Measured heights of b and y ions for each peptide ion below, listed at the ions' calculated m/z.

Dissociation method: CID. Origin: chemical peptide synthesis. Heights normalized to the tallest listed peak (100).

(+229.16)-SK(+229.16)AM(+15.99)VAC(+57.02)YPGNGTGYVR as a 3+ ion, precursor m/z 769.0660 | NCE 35
	446.770 Th / 11 [b4++]
	460.733 Th / 22 [y9++]
	496.304 Th / 22 [b5++]
	531.823 Th / 33 [b6++]
	542.265 Th / 11 [y10++]
	611.838 Th / 67 [b7++]
	652.341 Th / 11 [y6]
	693.370 Th / 89 [b8++]
	741.896 Th / 56 [b9++]
	745.497 Th / 11 [b3]
	823.406 Th / 22 [y8]
	920.458 Th / 100 [y9]
	1066.039 Th / 22 [b16++]
	1083.522 Th / 22 [y10]
	1243.552 Th / 11 [y11]
	1314.590 Th / 11 [y12]

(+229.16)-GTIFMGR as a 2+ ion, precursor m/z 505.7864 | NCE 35
	175.119 Th / 19 [y1]
	232.140 Th / 5 [y2]
	287.192 Th / 8 [b1]
	363.181 Th / 6 [y3]
	388.239 Th / 32 [b2]
	501.323 Th / 1 [b3]
	510.249 Th / 7 [y4]
	623.333 Th / 15 [y5]
	648.392 Th / 100 [b4]
	724.381 Th / 14 [y6]
	779.432 Th / 61 [b5]
	836.454 Th / 47 [b6]

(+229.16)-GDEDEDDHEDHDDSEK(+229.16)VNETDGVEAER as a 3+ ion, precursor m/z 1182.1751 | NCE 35
	375.199 Th / 3 [y3]
	402.219 Th / 5 [b2]
	504.241 Th / 2 [y4]
	531.261 Th / 3 [b3]
	646.288 Th / 15 [b4]
	660.331 Th / 64 [y6]
	693.760 Th / 2 [b10++]
	775.331 Th / 5 [b5]
	788.412 Th / 8 [y12++]
	819.803 Th / 2 [b12++]
	852.934 Th / 1 [y13++]
	876.406 Th / 7 [y8]
	877.317 Th / 4 [b13++]
	890.358 Th / 27 [b6]
	896.450 Th / 61 [y14++]
	953.963 Th / 34 [y15++]
	985.354 Th / 2 [b15++]
	1005.385 Th / 56 [b7]
	1011.477 Th / 3 [y16++]
	1080.006 Th / 100 [y17++]
	1119.491 Th / 8 [y10]
	1137.520 Th / 19 [y18++]
	1142.443 Th / 4 [b8]
	1163.983 Th / 11 [b16++]
	1202.041 Th / 4 [y19++]
	1213.517 Th / 4 [b17++]
	1218.560 Th / 3 [y11]
	1270.570 Th / 79 [y20++]
	1271.486 Th / 15 [b9]
	1328.084 Th / 31 [y21++]
	1335.060 Th / 4 [b19++]
	1385.584 Th / 7 [b20++]
	1386.513 Th / 49 [b10]
	1443.097 Th / 92 [b21++]
	1450.119 Th / 15 [y23++]
	1471.608 Th / 1 [b22++]
	1507.632 Th / 3 [y24++]
	1521.142 Th / 5 [b23++]
	1523.572 Th / 2 [b11]
	1572.153 Th / 4 [y25++]
	1575.818 Th / 2 [y12]
	1585.663 Th / 7 [b24++]
	1621.182 Th / 4 [b25++]
	1638.599 Th / 13 [b12]
	1685.703 Th / 17 [b26++]
	1753.626 Th / 21 [b13]
	1791.892 Th / 6 [y14]
	1906.919 Th / 3 [y15]
	1969.700 Th / 1 [b15]

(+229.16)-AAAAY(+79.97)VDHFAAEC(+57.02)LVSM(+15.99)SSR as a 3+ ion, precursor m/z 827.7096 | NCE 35
	248.613 Th / 3 [y4++]
	262.151 Th / 1 [y2]
	301.207 Th / 5 [b1]
	349.183 Th / 6 [y3]
	372.244 Th / 7 [b2]
	443.282 Th / 6 [b3]
	478.220 Th / 1 [y8++]
	496.218 Th / 5 [y4]
	514.319 Th / 12 [b4]
	542.742 Th / 3 [y9++]
	554.755 Th / 97 [b8++]
	578.260 Th / 3 [y10++]
	583.250 Th / 34 [y5]
	613.779 Th / 5 [y11++]
	628.289 Th / 73 [b9++]
	663.808 Th / 95 [b10++]
	682.319 Th / 20 [y6]
	687.313 Th / 4 [y12++]
	699.326 Th / 52 [b11++]
	755.842 Th / 37 [y13++]
	757.348 Th / 22 [b5]
	763.848 Th / 75 [b12++]
	795.403 Th / 100 [y7]
	813.356 Th / 31 [y14++]
	843.863 Th / 23 [b13++]
	856.417 Th / 17 [b6]
	862.890 Th / 4 [y15++]
	900.405 Th / 31 [b14++]
	949.939 Th / 57 [b15++]
	955.434 Th / 31 [y8]
	971.444 Th / 46 [b7]
	984.405 Th / 18 [y16++]
	993.455 Th / 5 [b16++]
	1055.442 Th / 4 [y18++]
	1066.973 Th / 8 [b17++]
	1084.476 Th / 26 [y9]
	1090.961 Th / 4 [y19++]
	1108.503 Th / 10 [b8]
	1110.489 Th / 4 [b18++]
	1154.005 Th / 4 [b19++]
	1155.513 Th / 43 [y10]
	1226.550 Th / 37 [y11]
	1255.571 Th / 1 [b9]
	1326.608 Th / 2 [b10]
	1373.619 Th / 11 [y12]
	1397.645 Th / 2 [b11]
	1526.688 Th / 2 [b12]

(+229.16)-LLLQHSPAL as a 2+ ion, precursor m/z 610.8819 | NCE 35
	203.139 Th / 2 [y2]
	300.192 Th / 42 [y3]
	343.254 Th / 2 [b1]
	387.224 Th / 14 [y4]
	417.774 Th / 15 [b5++]
	456.338 Th / 4 [b2]
	461.290 Th / 56 [b6++]
	509.816 Th / 9 [b7++]
	524.283 Th / 6 [y5]
	545.335 Th / 39 [b8++]
	569.422 Th / 8 [b3]
	697.481 Th / 28 [b4]
	765.425 Th / 1 [y7]
	834.540 Th / 30 [b5]
	878.509 Th / 1 [y8]
	921.572 Th / 100 [b6]

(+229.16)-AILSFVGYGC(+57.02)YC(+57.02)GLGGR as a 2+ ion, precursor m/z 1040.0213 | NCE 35
	301.207 Th / 8 [b1]
	402.246 Th / 6 [y4]
	414.291 Th / 24 [b2]
	459.267 Th / 4 [y5]
	471.700 Th / 6 [y8++]
	527.375 Th / 18 [b3]
	581.742 Th / 4 [y10++]
	610.253 Th / 1 [y11++]
	614.407 Th / 30 [b4]
	619.298 Th / 4 [y6]
	659.787 Th / 3 [y12++]
	733.321 Th / 14 [y13++]
	761.476 Th / 34 [b5]
	782.361 Th / 14 [y7]
	833.379 Th / 10 [y15++]
	860.544 Th / 55 [b6]
	889.921 Th / 11 [y16++]
	917.566 Th / 32 [b7]
	942.392 Th / 15 [y8]
	999.414 Th / 58 [y9]
	1080.629 Th / 17 [b8]
	1137.651 Th / 6 [b9]
	1162.477 Th / 21 [y10]
	1219.498 Th / 100 [y11]
	1297.681 Th / 8 [b10]
	1318.567 Th / 38 [y12]
	1460.745 Th / 4 [b11]
	1465.635 Th / 23 [y13]
	1552.667 Th / 45 [y14]
	1620.775 Th / 4 [b12]
	1665.751 Th / 34 [y15]
	1677.797 Th / 1 [b13]
	1778.835 Th / 21 [y16]
	1790.881 Th / 4 [b14]
	1904.924 Th / 8 [b16]

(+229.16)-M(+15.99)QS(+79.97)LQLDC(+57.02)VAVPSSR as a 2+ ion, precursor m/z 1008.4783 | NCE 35
	377.206 Th / 5 [b1]
	446.236 Th / 100 [y4]
	505.264 Th / 6 [b2]
	545.304 Th / 12 [y5]
	616.341 Th / 18 [y6]
	715.410 Th / 7 [y7]
	785.347 Th / 2 [b4]
	820.379 Th / 6 [y14++]
	875.440 Th / 82 [y8]
	913.405 Th / 32 [b5]
	990.467 Th / 34 [y9]
	1026.489 Th / 7 [b6]
	1103.551 Th / 17 [y10]
	1141.516 Th / 31 [b7]
	1231.610 Th / 14 [y11]
	1301.547 Th / 3 [b8]
	1344.694 Th / 25 [y12]
	1400.615 Th / 6 [b9]
	1471.652 Th / 12 [b10]
	1511.692 Th / 3 [y13]
	1570.721 Th / 59 [b11]
	1639.751 Th / 2 [y14]

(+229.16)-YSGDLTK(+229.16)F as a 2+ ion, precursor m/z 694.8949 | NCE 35
	393.234 Th / 19 [b1]
	480.266 Th / 11 [b2]
	498.782 Th / 3 [y7++]
	523.344 Th / 14 [y2]
	537.287 Th / 5 [b3]
	612.355 Th / 46 [b7++]
	624.392 Th / 14 [y3]
	652.314 Th / 100 [b4]
	737.476 Th / 87 [y4]
	765.398 Th / 9 [b5]
	852.503 Th / 5 [y5]
	866.446 Th / 9 [b6]
	909.524 Th / 14 [y6]
	996.556 Th / 35 [y7]

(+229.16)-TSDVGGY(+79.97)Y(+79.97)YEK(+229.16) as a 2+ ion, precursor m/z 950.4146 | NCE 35
	331.218 Th / 10 [b1]
	376.276 Th / 39 [y1]
	418.250 Th / 8 [b2]
	505.318 Th / 7 [y2]
	533.277 Th / 90 [b3]
	632.345 Th / 46 [b4]
	634.746 Th / 5 [y7++]
	668.382 Th / 7 [y3]
	684.280 Th / 2 [y8++]
	689.367 Th / 20 [b5]
	746.388 Th / 8 [b6]
	911.411 Th / 100 [y4]
	989.418 Th / 4 [b7]
	1154.441 Th / 2 [y5]
	1211.462 Th / 18 [y6]
	1232.448 Th / 4 [b8]
	1268.484 Th / 66 [y7]
	1367.552 Th / 55 [y8]
	1395.511 Th / 3 [b9]
	1482.579 Th / 6 [y9]
	1524.553 Th / 18 [b10]
	1569.611 Th / 8 [y10]

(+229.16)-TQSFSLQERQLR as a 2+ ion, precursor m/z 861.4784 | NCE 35
	288.203 Th / 4 [y2]
	331.218 Th / 1 [b1]
	415.236 Th / 2 [y6++]
	416.262 Th / 18 [y3]
	459.276 Th / 14 [b2]
	546.308 Th / 9 [b3]
	572.363 Th / 19 [y4]
	588.828 Th / 3 [y9++]
	632.344 Th / 6 [y10++]
	653.851 Th / 15 [b9++]
	693.377 Th / 10 [b4]
	696.373 Th / 8 [y11++]
	701.405 Th / 4 [y5]
	717.881 Th / 31 [b10++]
	774.423 Th / 44 [b11++]
	780.409 Th / 13 [b5]
	829.464 Th / 100 [y6]
	893.493 Th / 14 [b6]
	942.548 Th / 7 [y7]
	1021.552 Th / 16 [b7]
	1150.594 Th / 34 [b8]
	1176.648 Th / 5 [y9]
	1263.680 Th / 6 [y10]
	1306.695 Th / 7 [b9]
	1434.754 Th / 1 [b10]
	1547.838 Th / 24 [b11]

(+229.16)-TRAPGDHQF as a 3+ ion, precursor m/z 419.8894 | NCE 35
	166.086 Th / 6 [y1]
	244.163 Th / 2 [b2++]
	294.145 Th / 17 [y2]
	328.208 Th / 57 [b4++]
	350.656 Th / 4 [y6++]
	356.719 Th / 2 [b5++]
	431.204 Th / 2 [y3]
	482.762 Th / 100 [b7++]
	546.791 Th / 40 [b8++]

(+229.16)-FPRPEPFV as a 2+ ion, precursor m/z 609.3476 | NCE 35
	265.155 Th / 4 [y2]
	362.207 Th / 18 [y3]
	364.226 Th / 6 [b4++]
	377.239 Th / 27 [b1]
	421.232 Th / 2 [y7++]
	428.748 Th / 100 [b5++]
	474.291 Th / 2 [b2]
	477.274 Th / 7 [b6++]
	491.250 Th / 3 [y4]
	550.808 Th / 28 [b7++]
	588.303 Th / 15 [y5]
	630.393 Th / 10 [b3]
	841.457 Th / 49 [y7]
	856.488 Th / 9 [b5]
	1100.609 Th / 1 [b7]

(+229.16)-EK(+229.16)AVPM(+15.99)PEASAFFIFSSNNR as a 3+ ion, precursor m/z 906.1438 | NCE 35
	359.213 Th / 7 [b1]
	394.258 Th / 17 [b3++]
	403.205 Th / 3 [y3]
	443.792 Th / 59 [b4++]
	490.237 Th / 10 [y4]
	492.318 Th / 10 [b5++]
	565.836 Th / 34 [b6++]
	566.283 Th / 14 [y9++]
	577.269 Th / 28 [y5]
	614.362 Th / 3 [b7++]
	678.883 Th / 34 [b8++]
	714.402 Th / 38 [b9++]
	716.471 Th / 3 [b2]
	724.337 Th / 45 [y6]
	757.918 Th / 21 [b10++]
	787.508 Th / 14 [b3]
	793.437 Th / 55 [b11++]
	837.421 Th / 34 [y7]
	867.401 Th / 45 [y15++]
	886.576 Th / 100 [b4]
	915.928 Th / 17 [y16++]
	940.505 Th / 45 [b13++]
	965.462 Th / 14 [y17++]
	983.629 Th / 3 [b5]
	984.490 Th / 45 [y8]
	997.047 Th / 45 [b14++]
	1070.581 Th / 17 [b15++]
	1114.097 Th / 7 [b16++]
	1130.664 Th / 21 [b6]
	1131.558 Th / 48 [y9]
	1157.613 Th / 7 [b17++]
	1179.609 Th / 3 [y19++]
	1202.595 Th / 17 [y10]
	1271.656 Th / 7 [b19++]
	1289.627 Th / 28 [y11]
	1360.664 Th / 21 [y12]
	1586.760 Th / 38 [y14]
	1830.848 Th / 17 [y16]

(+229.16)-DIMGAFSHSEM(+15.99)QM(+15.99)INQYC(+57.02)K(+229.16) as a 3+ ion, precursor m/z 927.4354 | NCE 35
	345.197 Th / 10 [b1]
	376.276 Th / 31 [y1]
	458.281 Th / 7 [b2]
	536.306 Th / 34 [y2]
	544.773 Th / 14 [b8++]
	588.289 Th / 17 [b9++]
	589.322 Th / 14 [b3]
	646.343 Th / 7 [b4]
	652.811 Th / 17 [b10++]
	699.370 Th / 41 [y3]
	717.380 Th / 21 [b5]
	726.328 Th / 24 [b11++]
	738.846 Th / 7 [y9++]
	790.358 Th / 59 [b12++]
	803.367 Th / 10 [y10++]
	827.428 Th / 34 [y4]
	846.883 Th / 10 [y11++]
	863.875 Th / 100 [b13++]
	864.449 Th / 62 [b6]
	915.413 Th / 10 [y12++]
	941.471 Th / 69 [y5]
	951.481 Th / 28 [b7]
	958.929 Th / 3 [y13++]
	977.439 Th / 24 [b15++]
	1032.463 Th / 7 [y14++]
	1041.468 Th / 28 [b16++]
	1054.555 Th / 31 [y6]
	1088.540 Th / 21 [b8]
	1096.492 Th / 7 [y16++]
	1123.000 Th / 10 [b17++]
	1162.012 Th / 3 [y17++]
	1175.572 Th / 7 [b9]
	1201.591 Th / 14 [y7]
	1203.015 Th / 14 [b18++]
	1218.555 Th / 10 [y18++]
	1304.614 Th / 14 [b10]
	1329.649 Th / 10 [y8]
	1476.685 Th / 7 [y9]